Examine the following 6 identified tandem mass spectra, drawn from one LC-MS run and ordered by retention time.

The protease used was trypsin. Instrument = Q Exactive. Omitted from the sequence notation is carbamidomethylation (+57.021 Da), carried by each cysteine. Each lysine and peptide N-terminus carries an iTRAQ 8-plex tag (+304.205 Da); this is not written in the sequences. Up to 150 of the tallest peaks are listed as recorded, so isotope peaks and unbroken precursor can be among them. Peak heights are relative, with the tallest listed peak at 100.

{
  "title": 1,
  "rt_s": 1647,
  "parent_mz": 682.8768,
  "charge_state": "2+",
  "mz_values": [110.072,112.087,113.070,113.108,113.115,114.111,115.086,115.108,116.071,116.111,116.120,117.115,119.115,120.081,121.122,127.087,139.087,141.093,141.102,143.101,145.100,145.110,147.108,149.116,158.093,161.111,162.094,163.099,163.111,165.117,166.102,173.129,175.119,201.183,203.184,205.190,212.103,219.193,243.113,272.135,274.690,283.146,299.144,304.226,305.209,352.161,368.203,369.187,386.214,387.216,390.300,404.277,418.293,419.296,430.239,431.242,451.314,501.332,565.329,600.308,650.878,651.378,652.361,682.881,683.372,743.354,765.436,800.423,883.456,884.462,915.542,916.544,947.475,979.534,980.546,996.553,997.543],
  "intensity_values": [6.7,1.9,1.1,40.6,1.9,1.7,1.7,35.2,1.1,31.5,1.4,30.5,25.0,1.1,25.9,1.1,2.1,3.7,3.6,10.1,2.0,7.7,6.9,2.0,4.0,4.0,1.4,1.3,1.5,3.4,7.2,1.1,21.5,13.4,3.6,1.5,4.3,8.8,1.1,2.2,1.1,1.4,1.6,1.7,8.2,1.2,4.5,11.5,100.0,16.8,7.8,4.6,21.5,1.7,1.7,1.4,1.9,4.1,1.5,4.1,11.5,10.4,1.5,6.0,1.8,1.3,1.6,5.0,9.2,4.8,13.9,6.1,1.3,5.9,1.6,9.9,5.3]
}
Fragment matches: 175.12 = y1 +R; 386.21 = y3 +PN; 600.31 = y5 +VD; 800.42 = y7 +SI; 947.48 = y8 +M[+15.9949]; 418.29 = b1 +I; 565.33 = b2 +M[+15.9949]; 652.36 = b3 +S; 765.44 = b4 +I; 979.53 = b6 +VD; 158.09 = y1-17; 272.14 = y2-17; 368.20 = y3-18; 369.19 = y3-17; 883.46 = y8-64; 501.33 = b2-64; 915.54 = b6-64; 390.30 = a1; 650.88 = precursor-64(2+); 682.88 = precursor(2+); 212.10 = PN internal; 112.09 = immonium R-17; 305.21 = intact tag; 113.11 = tag reporter; 113.12 = tag reporter; 114.11 = tag reporter; 115.11 = tag reporter; 116.11 = tag reporter; 116.12 = tag reporter; 117.12 = tag reporter; 119.12 = tag reporter; 121.12 = tag reporter; 387.22 = y3 13C; 419.30 = b1 13C; 651.38 = precursor-64(2+) 13C; 884.46 = y8-64 13C; 916.54 = b6-64 13C; 980.55 = b6 13C
Peptide matches:
#1 IM[+15.9949]SIVDPNR (very strong, 99%)
Mods: oxidation on M2 | Chemical formula: C51[13C]7H101N16[15N]O18S | Neutral mass: 1363.739 Da

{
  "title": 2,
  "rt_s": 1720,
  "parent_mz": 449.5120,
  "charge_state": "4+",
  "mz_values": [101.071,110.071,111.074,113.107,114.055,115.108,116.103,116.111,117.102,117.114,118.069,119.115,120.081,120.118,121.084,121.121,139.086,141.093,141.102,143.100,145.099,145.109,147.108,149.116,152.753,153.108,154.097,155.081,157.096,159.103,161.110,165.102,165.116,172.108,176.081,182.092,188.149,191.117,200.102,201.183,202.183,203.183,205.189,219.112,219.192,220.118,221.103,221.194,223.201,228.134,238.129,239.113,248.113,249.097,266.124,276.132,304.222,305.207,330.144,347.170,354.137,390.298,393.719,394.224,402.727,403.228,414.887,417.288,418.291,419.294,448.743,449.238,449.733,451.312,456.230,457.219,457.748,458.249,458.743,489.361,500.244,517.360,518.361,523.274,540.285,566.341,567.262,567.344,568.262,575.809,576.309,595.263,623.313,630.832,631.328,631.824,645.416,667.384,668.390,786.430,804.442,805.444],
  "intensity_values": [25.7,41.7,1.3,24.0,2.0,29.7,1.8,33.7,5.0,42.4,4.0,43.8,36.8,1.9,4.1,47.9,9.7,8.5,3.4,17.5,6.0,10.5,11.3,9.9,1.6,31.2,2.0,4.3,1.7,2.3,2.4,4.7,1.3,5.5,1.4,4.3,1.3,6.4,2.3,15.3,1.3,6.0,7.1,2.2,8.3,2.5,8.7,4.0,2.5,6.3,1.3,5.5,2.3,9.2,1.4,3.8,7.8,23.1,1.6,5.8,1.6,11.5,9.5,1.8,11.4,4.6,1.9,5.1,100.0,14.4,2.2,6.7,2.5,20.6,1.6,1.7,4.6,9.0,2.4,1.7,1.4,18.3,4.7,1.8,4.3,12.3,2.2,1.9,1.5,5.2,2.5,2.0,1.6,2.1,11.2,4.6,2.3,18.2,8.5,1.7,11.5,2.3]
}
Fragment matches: 451.31 = y1 +K; 566.34 = y2 +D; 667.38 = y3 +T; 804.44 = y4 +H; 402.73 = y4(2+); 540.29 = y6(2+) +FQ; 575.81 = y7(2+) +A; 418.29 = b1 +L; 517.36 = b2 +V; 645.42 = b3 +Q; 786.43 = y4-18; 393.72 = y4-18(2+); 457.75 = y5-18(2+); 630.83 = y8-18(2+); 631.33 = y8-17(2+); 390.30 = a1; 489.36 = a2; 172.11 = QA-28 internal; 191.12 = AF-28 internal; 200.10 = QA internal; 219.11 = AF internal; 221.10 = HT-18 internal; 228.13 = VQ internal; 238.13 = QH-28 internal; 239.11 = HT internal; 266.12 = QH internal; 276.13 = FQ internal; 347.17 = QAF internal; 354.14 = HTD internal; 101.07 = immonium Q; 110.07 = immonium H; 305.21 = intact tag; 113.11 = tag reporter; 115.11 = tag reporter; 116.10 = tag reporter; 116.11 = tag reporter; 117.10 = tag reporter; 117.11 = tag reporter; 119.12 = tag reporter; 120.12 = tag reporter; 121.12 = tag reporter; 111.07 = immonium H 13C; 394.22 = y4-18(2+) 13C; 403.23 = y4(2+) 13C; 419.29 = b1 13C; 518.36 = b2 13C; 567.34 = y2 13C; 576.31 = y7(2+) 13C; 631.82 = y8-17(2+) 13C; 668.39 = y3 13C; 805.44 = y4 13C
Peptide matches:
#1 LVQAFQHTDK (very strong, 99%)
Mods: only the fixed ones | Chemical formula: C67[13C]14H131N21[15N]2O22 | Neutral mass: 1794.019 Da

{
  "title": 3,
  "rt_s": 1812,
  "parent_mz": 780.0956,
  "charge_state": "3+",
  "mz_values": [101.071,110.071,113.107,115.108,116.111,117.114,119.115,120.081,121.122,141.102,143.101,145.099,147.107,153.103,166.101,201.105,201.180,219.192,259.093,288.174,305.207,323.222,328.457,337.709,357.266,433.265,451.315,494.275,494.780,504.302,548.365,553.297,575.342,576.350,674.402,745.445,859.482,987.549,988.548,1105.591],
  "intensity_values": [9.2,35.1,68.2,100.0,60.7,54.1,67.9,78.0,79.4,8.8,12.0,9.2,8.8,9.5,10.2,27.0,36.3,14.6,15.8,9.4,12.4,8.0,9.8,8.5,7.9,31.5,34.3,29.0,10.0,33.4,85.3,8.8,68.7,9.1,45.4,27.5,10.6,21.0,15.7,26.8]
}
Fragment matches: 451.32 = y1 +K; 548.37 = y2 +P; 1105.59 = y7; 553.30 = y7(2+); 433.27 = b1 +Q; 504.30 = b2 +A; 575.34 = b3 +A; 674.40 = b4 +V; 745.45 = b5 +A; 859.48 = b6 +N; 987.55 = b7 +Q; 101.07 = immonium Q; 305.21 = intact tag; 113.11 = tag reporter; 115.11 = tag reporter; 116.11 = tag reporter; 117.11 = tag reporter; 119.12 = tag reporter; 121.12 = tag reporter; 576.35 = b3 13C; 988.55 = b7 13C
Peptide matches:
#1 QAAVANQFVPMNTNPK (very strong, 99%)
Mods: only the fixed ones | Chemical formula: C89[13C]14H168N28[15N]2O29S | Neutral mass: 2337.265 Da

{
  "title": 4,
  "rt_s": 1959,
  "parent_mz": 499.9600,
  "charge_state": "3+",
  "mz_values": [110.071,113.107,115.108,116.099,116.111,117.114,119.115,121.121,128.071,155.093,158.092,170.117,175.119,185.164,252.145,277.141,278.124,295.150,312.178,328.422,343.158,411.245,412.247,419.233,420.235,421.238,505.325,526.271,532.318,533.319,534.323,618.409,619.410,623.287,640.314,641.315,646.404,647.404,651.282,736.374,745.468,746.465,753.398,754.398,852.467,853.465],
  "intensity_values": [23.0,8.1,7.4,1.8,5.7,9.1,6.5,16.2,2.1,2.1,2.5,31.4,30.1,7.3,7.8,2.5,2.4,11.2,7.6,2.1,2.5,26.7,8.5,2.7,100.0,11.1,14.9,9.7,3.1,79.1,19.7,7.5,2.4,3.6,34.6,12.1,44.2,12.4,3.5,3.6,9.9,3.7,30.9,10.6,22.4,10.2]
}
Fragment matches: 175.12 = y1 +R; 312.18 = y2 +H; 411.25 = y3 +V; 526.27 = y4 +D; 640.31 = y5 +N; 753.40 = y6 +L; 852.47 = y7 +V; 420.24 = b1 +D; 533.32 = b2 +L; 646.40 = b3 +I; 745.47 = b4 +V; 158.09 = y1-17; 295.15 = y2-17; 623.29 = y5-17; 736.37 = y6-17; 505.33 = a2; 618.41 = a3; 343.16 = LND internal; 110.07 = immonium H; 113.11 = tag reporter; 115.11 = tag reporter; 116.11 = tag reporter; 117.11 = tag reporter; 119.12 = tag reporter; 121.12 = tag reporter; 412.25 = y3 13C; 421.24 = b1 13C; 534.32 = b2 13C; 619.41 = a3 13C; 641.32 = y5 13C; 647.40 = b3 13C; 746.47 = b4 13C; 754.40 = y6 13C; 853.47 = y7 13C
Peptide matches:
#1 DLIVLNDVHR (very strong, 99%)
Mods: only the fixed ones | Chemical formula: C59[13C]7H112N19[15N]O19 | Neutral mass: 1496.858 Da

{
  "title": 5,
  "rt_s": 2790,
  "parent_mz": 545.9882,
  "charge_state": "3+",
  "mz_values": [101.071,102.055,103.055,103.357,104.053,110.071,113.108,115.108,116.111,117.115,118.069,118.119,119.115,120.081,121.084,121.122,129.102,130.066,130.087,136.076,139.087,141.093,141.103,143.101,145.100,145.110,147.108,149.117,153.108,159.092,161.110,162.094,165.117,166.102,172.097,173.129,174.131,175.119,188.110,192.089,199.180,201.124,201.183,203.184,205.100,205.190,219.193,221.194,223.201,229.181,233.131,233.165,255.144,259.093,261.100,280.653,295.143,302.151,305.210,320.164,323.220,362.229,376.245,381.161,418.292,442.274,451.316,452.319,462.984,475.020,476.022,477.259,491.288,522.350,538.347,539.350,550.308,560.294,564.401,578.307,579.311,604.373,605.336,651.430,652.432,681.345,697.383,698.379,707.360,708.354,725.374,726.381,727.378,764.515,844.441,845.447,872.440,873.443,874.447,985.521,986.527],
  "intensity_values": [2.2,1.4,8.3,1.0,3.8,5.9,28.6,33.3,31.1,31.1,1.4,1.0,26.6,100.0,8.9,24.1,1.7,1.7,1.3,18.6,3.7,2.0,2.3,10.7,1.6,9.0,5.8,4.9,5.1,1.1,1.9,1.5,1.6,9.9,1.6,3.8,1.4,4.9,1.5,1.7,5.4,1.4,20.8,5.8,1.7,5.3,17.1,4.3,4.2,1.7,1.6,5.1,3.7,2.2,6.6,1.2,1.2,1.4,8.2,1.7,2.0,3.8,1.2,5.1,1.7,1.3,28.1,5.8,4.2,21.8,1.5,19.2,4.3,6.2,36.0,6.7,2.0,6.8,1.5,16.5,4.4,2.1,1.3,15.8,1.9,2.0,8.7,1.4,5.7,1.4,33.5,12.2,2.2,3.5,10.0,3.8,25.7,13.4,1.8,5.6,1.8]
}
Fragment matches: 451.32 = y1 +K; 538.35 = y2 +S; 651.43 = y3 +I; 764.52 = y4 +I; 362.23 = b1 +G; 477.26 = b2 +D; 578.31 = b3 +T; 725.37 = b4 +F; 872.44 = b5 +F; 985.52 = b6 +I; 560.29 = b3-18; 707.36 = b4-18; 550.31 = a3; 697.38 = a4; 844.44 = a5; 173.13 = IS-28 internal; 201.12 = IS internal; 295.14 = FF internal; 305.21 = intact tag; 113.11 = tag reporter; 115.11 = tag reporter; 116.11 = tag reporter; 117.12 = tag reporter; 118.12 = tag reporter; 119.12 = tag reporter; 121.12 = tag reporter; 452.32 = y1 13C; 539.35 = y2 13C; 579.31 = b3 13C; 652.43 = y3 13C; 726.38 = b4 13C; 845.45 = a5 13C; 873.44 = b5 13C; 874.45 = b5 13C2; 986.53 = b6 13C
Peptide matches:
#1 GDTFFIISK (very strong, 99%)
Mods: only the fixed ones | Chemical formula: C63[13C]14H122N16[15N]2O20 | Neutral mass: 1634.943 Da

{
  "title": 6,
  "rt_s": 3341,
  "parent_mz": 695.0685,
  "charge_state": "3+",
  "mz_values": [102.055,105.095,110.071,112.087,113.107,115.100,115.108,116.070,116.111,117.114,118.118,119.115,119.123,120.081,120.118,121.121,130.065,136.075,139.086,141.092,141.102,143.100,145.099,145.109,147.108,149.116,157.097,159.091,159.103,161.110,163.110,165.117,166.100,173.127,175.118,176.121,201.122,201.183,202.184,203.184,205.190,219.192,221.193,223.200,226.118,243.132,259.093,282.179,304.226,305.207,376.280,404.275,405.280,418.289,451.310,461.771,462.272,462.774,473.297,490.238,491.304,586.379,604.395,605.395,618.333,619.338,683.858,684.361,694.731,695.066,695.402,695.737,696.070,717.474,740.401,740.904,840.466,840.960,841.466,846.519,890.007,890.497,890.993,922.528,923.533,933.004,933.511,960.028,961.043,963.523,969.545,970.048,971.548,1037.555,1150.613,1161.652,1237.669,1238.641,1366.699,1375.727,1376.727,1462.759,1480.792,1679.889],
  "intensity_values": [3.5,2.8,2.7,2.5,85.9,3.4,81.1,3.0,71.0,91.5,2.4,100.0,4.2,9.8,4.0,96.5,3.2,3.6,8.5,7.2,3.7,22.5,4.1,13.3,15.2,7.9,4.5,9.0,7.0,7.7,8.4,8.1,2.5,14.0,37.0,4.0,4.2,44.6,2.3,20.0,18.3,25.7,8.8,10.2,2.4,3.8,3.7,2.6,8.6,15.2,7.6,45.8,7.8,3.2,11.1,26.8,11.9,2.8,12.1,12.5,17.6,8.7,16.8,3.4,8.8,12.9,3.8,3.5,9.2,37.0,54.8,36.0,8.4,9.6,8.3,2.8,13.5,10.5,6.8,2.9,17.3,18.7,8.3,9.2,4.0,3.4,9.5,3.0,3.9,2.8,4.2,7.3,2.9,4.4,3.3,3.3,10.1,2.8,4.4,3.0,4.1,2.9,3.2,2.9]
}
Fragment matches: 175.12 = y1 +R; 490.24 = y3 +WE; 922.53 = y4 +K; 461.77 = y4(2+); 1037.56 = y5 +D; 1237.67 = y7 +SL; 619.34 = y7(2+); 1366.70 = y8 +E; 683.86 = y8(2+); 740.40 = y9(2+) +L; 1679.89 = y11 +SI; 840.47 = y11(2+); 404.28 = b1 +V; 491.30 = b2 +S; 604.40 = b3 +I; 717.47 = b4 +L; 846.52 = b5 +E; 1161.65 = b8 +SLD; 1462.76 = y9-17; 473.30 = b2-18; 586.38 = b3-18; 376.28 = a1; 695.07 = precursor(3+); 102.06 = immonium E; 112.09 = immonium R-17; 159.09 = immonium W; 305.21 = intact tag; 113.11 = tag reporter; 115.11 = tag reporter; 116.11 = tag reporter; 117.11 = tag reporter; 118.12 = tag reporter; 119.12 = tag reporter; 120.12 = tag reporter; 121.12 = tag reporter; 176.12 = y1 13C; 405.28 = b1 13C; 462.27 = y4(2+) 13C; 462.77 = y4(2+) 13C2; 605.40 = b3 13C; 684.36 = y8(2+) 13C; 695.40 = precursor(3+) 13C; 695.74 = precursor(3+) 13C2; 696.07 = precursor(3+) 13C3; 740.90 = y9(2+) 13C; 840.96 = y11(2+) 13C; 841.47 = y11(2+) 13C2; 923.53 = y4 13C
Peptide matches:
#1 VSILESLDKWER (very strong, 99%)
Mods: only the fixed ones | Chemical formula: C80[13C]14H155N23[15N]2O27 | Neutral mass: 2082.184 Da